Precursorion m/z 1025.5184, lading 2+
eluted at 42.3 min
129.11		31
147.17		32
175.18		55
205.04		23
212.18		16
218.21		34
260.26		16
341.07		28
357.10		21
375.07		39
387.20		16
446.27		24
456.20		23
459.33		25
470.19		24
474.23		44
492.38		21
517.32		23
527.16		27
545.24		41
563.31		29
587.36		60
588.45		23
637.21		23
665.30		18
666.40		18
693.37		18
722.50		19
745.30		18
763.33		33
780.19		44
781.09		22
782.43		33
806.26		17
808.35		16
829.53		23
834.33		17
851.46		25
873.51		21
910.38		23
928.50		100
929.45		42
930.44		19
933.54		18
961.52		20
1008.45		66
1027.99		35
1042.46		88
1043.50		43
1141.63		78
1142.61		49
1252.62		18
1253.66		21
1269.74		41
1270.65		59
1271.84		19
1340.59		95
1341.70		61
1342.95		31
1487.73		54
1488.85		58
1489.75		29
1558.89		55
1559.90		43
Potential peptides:
* TCTSVAFAQVNPEDKGALAK [99%]
PTMs: none
Share of listed intensity explained: 64%
Backbone bonds with an ion: 13 of 19
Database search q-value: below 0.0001
Marked peaks: [(129.11, "y1-H2O"), (147.17, "y1"), (205.04, "b2"), (218.21, "y2"), (375.07, "b4-H2O"), (459.33, "y5"), (474.23, "b5-H2O"), (492.38, "b5"), (545.24, "b6-H2O"), (563.31, "b6"), (587.36, "y6"), (588.45, "y6 13C"), (763.33, "b8-H2O"), (780.19, "y15++"), (829.53, "y16++"), (910.38, "y9-H2O"), (928.50, "y9"), (929.45, "y9 13C"), (1008.45, "b10"), (1042.46, "y10"), (1043.50, "y10 13C"), (1141.63, "y11"), (1142.61, "y11 13C"), (1252.62, "y12-NH3"), (1269.74, "y12"), (1340.59, "y13"), (1341.70, "y13 13C"), (1487.73, "y14"), (1488.85, "y14 13C"), (1558.89, "y15"), (1559.90, "y15 13C")]

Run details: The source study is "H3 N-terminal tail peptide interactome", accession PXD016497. Organism(s): Xenopus laevis. Experimental condition: material: egg extract; extract: biotinylated H3.3 N-terminal tail peptide pull-down, streptavidin beads. Enzyme: trypsin. Instrument and fragmentation method: Orbitrap Fusion, HCD. The fragment scans are low resolution (about ±0.5 m/z).